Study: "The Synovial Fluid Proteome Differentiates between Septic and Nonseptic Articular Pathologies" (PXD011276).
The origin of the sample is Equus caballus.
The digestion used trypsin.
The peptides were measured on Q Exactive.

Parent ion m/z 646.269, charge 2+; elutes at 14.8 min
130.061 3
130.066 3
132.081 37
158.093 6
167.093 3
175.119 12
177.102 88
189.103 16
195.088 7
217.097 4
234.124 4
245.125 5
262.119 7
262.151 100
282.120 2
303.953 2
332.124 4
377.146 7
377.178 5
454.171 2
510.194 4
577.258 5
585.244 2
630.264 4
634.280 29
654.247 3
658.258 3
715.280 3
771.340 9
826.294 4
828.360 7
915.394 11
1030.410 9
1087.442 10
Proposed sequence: (cam)-FGDSGHGAEDSR (strong, 90%)
Molecular formula: C51H74N18O22 | Matched intensity: 77% | Bond coverage: 10 of 11 | Species: Equus caballus | Residues whose order the peaks leave open: A8-E9
Peak annotations: y1+ (175.119), y2+ (262.151), y3+ (377.178), y5+ (577.258), y6+ (634.280), y7+ (771.340), y8+ (828.360), y9+ (915.394), y11+ (1087.442), b2+ (262.119), b3+ (377.146), b6+ (658.258), b7+ (715.280), y1-NH3+ (158.093), y2-NH3+ (245.125), a1+ (177.102), a2+ (234.124), a6+ (630.264), internal GH-CO (167.093), internal GH (195.088), internal SGH (282.120)